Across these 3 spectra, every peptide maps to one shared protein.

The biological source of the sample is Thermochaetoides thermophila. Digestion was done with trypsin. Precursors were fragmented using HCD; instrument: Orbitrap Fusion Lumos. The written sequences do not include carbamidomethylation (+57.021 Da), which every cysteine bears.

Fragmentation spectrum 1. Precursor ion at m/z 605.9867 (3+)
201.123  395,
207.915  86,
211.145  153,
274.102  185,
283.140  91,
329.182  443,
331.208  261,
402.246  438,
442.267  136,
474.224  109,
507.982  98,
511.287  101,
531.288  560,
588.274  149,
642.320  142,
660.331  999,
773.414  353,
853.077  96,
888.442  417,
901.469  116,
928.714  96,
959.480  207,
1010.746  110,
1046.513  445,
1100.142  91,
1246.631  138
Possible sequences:
* TVQIQSISADIEEAGVR, high
Peak assignments:
331.208  y3
402.246  y4
531.288  y5
660.331  y6
773.414  y7
888.442  y8
959.480  y9
1046.513  y10
1246.631  y12
201.123  b2
329.182  b3
442.267  b4
642.320  y6-H2O
274.102  internal SAD

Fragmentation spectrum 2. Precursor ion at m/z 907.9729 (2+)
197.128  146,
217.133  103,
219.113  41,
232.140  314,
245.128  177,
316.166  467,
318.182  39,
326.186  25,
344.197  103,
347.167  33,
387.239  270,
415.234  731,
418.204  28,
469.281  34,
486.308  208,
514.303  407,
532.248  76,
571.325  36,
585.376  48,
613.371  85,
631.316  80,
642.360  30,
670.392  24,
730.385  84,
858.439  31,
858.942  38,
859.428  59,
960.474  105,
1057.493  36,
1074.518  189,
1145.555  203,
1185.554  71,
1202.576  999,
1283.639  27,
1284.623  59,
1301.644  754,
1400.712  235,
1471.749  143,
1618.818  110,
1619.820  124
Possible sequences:
* VPFAVVGANTEVVNADGR, high
Peak assignments:
232.140  y2
347.167  y3
418.204  y4
532.248  y5
631.316  y6
730.385  y7
859.428  y8
960.474  y9
1074.518  y10
1145.555  y11
1202.576  y12
1301.644  y13
1400.712  y14
1471.749  y15
1618.818  y16
858.439  y17++
197.128  b2
344.197  b3
415.234  b4
514.303  b5
613.371  b6
670.392  b7
1057.493  y10-NH3
1185.554  y12-NH3
1283.639  y13-H2O
1284.623  y13-NH3
326.186  b3-H2O
387.239  a4
486.308  a5
585.376  a6
217.133  internal PF-CO
219.113  internal FA
245.128  internal PF
316.166  internal PFA
318.182  internal FAV
571.325  internal PFAVVG
858.942  y17++ isotope
1619.820  y16 isotope

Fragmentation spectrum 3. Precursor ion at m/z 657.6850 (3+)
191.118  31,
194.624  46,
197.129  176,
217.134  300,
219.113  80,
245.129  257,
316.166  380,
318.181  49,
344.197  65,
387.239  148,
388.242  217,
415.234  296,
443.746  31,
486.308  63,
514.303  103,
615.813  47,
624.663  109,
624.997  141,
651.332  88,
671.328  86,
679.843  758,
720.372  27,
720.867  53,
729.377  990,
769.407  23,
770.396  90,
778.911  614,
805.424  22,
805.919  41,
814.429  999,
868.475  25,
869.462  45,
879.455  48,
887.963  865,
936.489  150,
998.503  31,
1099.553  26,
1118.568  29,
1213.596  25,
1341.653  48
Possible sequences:
* VPFAVVGANTEVVNADGRR, high
Peak assignments:
388.242  y3
194.624  y3++
443.746  y8++
615.813  y11++
651.332  y12++
679.843  y13++
729.377  y14++
778.911  y15++
814.429  y16++
887.963  y17++
936.489  y18++
624.663  y18+++
197.129  b2
344.197  b3
415.234  b4
514.303  b5
671.328  y6-NH3
769.407  y7-H2O
770.396  y7-NH3
868.475  y8-H2O
869.462  y8-NH3
998.503  y9-NH3
1099.553  y10-NH3
1213.596  y11-NH3
1341.653  y13-NH3
720.372  y14-H2O++
720.867  y14-NH3++
805.424  y16-H2O++
805.919  y16-NH3++
879.455  y17-NH3++
387.239  a4
486.308  a5
191.118  internal FA-CO
217.134  internal PF-CO
219.113  internal FA
245.129  internal PF
316.166  internal PFA
318.181  internal FAV
624.997  y18+++ isotope

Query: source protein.
Septin-like protein (CTHT_0032480, G0S572, Chaetomium thermophilum).

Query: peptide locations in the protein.
TVQIQSISADIEEAGVR (249-265), VPFAVVGANTEVVNADGR (405-422), VPFAVVGANTEVVNADGRR (405-423).

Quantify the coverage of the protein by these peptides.
covered=36; length=580 residues; coverage=6%